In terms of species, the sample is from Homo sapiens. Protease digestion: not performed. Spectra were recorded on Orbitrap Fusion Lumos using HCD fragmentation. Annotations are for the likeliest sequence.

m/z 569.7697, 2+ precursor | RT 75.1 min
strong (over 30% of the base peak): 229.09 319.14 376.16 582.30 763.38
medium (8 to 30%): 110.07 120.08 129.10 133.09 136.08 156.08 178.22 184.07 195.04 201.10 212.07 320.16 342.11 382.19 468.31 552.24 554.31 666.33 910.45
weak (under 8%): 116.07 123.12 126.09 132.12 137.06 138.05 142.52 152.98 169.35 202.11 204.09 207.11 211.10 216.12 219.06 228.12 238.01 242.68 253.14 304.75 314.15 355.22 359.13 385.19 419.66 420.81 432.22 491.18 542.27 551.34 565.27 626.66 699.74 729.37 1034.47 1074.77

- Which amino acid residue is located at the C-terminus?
  Y = tyrosine.

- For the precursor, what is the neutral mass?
  1137.525 Da, from (m/z − 1.00728) × 2.

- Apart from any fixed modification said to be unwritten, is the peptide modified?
  None to report.

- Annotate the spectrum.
  319.14 [y2 +HY] | 432.22 [y3 +L] | 666.33 [y5 +SF] | 763.38 [y6 +P] | 382.19 [y6^2] | 910.45 [y7 +F] | 229.09 [b2 +NN] | 376.16 [b3 +F] | 212.07 [b2-17] | 359.13 [b3-17] | 201.10 [a2] | 582.30 [internal-PSFLH] | 110.07 [H immonium] | 120.08 [F immonium] | 136.08 [Y immonium]

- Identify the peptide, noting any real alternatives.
  NNFPSFLHY
Certainty: very high, 99%

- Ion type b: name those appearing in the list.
  b2 and b3.